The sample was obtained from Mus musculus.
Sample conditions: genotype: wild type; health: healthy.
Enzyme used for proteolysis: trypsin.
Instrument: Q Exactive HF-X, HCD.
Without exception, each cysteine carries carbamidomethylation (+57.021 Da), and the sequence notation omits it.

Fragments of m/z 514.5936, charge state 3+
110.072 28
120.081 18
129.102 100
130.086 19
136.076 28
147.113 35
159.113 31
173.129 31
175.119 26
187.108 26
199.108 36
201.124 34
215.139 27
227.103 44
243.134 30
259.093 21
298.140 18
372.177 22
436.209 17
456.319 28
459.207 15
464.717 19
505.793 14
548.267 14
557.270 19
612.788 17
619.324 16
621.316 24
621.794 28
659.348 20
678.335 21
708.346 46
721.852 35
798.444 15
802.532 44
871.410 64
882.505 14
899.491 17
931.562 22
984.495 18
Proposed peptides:
#1 VSLEEIYSGCTKR: almost certain, 99%
Modifications: only the fixed ones; Molecular formula: C65H108N18O23S; Matched intensity: 41%; Protein: DnaJ homolog subfamily B member 4 (Dnajb4, Q9D832); Position in protein: 166-178; Residues whose order the peaks leave open: G9-K12
Fragment ions:
871.410: y7
708.346: y6
721.852: y12 2+
159.113: a2
136.076: Y immonium
621.794: y10 2+
175.119: y1
187.108: b2
621.316: y5
372.177: int. LEE
678.335: y11 2+
557.270: y9 2+
984.495: y8
436.209: y7 2+
612.788: y10-H2O 2+
459.207: int. SLEE
548.267: y9-H2O 2+